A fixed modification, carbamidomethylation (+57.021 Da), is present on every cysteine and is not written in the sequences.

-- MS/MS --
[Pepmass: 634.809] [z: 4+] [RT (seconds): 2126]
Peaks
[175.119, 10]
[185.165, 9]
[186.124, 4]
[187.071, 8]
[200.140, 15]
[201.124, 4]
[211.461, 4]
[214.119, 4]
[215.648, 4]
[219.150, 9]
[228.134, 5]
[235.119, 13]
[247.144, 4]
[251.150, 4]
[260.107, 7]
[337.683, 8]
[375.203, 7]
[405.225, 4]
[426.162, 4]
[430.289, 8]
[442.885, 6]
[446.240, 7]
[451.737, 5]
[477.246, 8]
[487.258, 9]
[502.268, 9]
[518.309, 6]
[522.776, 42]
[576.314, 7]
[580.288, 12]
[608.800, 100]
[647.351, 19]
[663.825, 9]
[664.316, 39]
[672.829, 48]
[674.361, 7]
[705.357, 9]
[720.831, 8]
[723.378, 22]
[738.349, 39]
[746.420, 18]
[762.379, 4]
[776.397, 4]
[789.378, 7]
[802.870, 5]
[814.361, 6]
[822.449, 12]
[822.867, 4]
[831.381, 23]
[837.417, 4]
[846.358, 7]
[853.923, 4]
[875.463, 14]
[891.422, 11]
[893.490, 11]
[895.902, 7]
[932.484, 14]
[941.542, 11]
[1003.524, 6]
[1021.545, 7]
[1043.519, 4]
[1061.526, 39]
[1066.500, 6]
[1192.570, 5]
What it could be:
* VAPHLEVEGEMQGDAALDEDVRR - 0.99
Mods: none
Elemental formula: C105H170N32O39S
Intensity explained: 73%
Cleavages seen: 17 of 22
From protein: Malic enzyme (NADP) (maeB, Q0KCX7)
Taxon: Cupriavidus necator
Measured neutral mass: 2535.207 Da
Order not fixed by the main ion series: V1-H4, E19-D20, V21-R22
Identified fragments: 175.12 -> y(1); 430.29 -> y(3); 215.65 -> y(3) 2+; 674.36 -> y(5); 337.68 -> y(5) 2+; 789.38 -> y(6); 451.74 -> y(7) 2+; 487.26 -> y(8) 2+; 522.78 -> y(9) 2+; 580.29 -> y(10) 2+; 608.80 -> y(11) 2+; 672.83 -> y(12) 2+; 738.35 -> y(13) 2+; 802.87 -> y(14) 2+; 831.38 -> y(15) 2+; 895.90 -> y(16) 2+; 1066.50 -> y(19) 2+; 405.23 -> b(4); 518.31 -> b(5); 647.35 -> b(6); 746.42 -> b(7); 875.46 -> b(8); 932.48 -> b(9); 1061.53 -> b(10); 1192.57 -> b(11); 663.83 -> y(12)-H2O 2+; 664.32 -> y(12)-NH3 2+; 822.87 -> y(15)-NH3 2+; 1043.52 -> b(10)-H2O; 187.07 -> internal-EG; 235.12 -> internal-PH; 251.15 -> internal-HL; 260.11 -> internal-MQ; 477.25 -> internal-PHLE; 576.31 -> internal-PHLEV; 705.36 -> internal-PHLEVE

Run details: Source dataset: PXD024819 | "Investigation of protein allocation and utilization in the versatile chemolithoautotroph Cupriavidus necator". Source organism: Cupriavidus necator H16. Experimental condition: strain: H16 (DSM 428); genome: GCA_000009285.2; material: whole cells; setting: chemostat steady state; medium: minimal medium, ammonium limitation (fructose carbon source); dilution rate: 0.25 per hour. Peptides were produced with trypsin as the protease. Acquisition details: instrument Q Exactive HF, fragmentation HCD.